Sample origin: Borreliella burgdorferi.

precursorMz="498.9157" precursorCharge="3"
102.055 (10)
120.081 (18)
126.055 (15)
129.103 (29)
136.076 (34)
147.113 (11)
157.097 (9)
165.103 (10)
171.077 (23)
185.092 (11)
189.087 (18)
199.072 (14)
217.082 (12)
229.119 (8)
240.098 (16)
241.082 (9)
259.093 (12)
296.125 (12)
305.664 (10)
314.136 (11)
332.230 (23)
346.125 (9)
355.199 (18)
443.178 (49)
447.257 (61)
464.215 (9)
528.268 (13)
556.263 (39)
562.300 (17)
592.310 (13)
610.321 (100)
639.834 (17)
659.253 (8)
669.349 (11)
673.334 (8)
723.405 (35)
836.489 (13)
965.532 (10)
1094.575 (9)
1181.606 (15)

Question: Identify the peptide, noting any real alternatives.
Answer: ESPSEEIIYN(+0.98)GKK
Estimated confidence: 0.99

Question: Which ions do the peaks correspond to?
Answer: 102.055 is a1, 129.103 is y1-H2O, 136.076 is imm(Y), 147.113 is y1, 157.097 is SP-CO internal, 185.092 is SP internal, 189.087 is a2, 199.072 is b2-H2O, 217.082 is b2, 241.082 is EE-H2O internal, 259.093 is EE internal, 296.125 is b3-H2O, 305.664 is y5²⁺, 314.136 is b3, 332.230 is y3, 346.125 is SEE internal, 443.178 is PSEE internal, 447.257 is y4, 464.215 is YN(+0.98)GK internal, 556.263 is PSEEI internal, 610.321 is y5, 639.834 is y11²⁺, 659.253 is b6, 669.349 is PSEEII internal, 723.405 is y6, 836.489 is y7, 965.532 is y8, 1094.575 is y9, 1181.606 is y10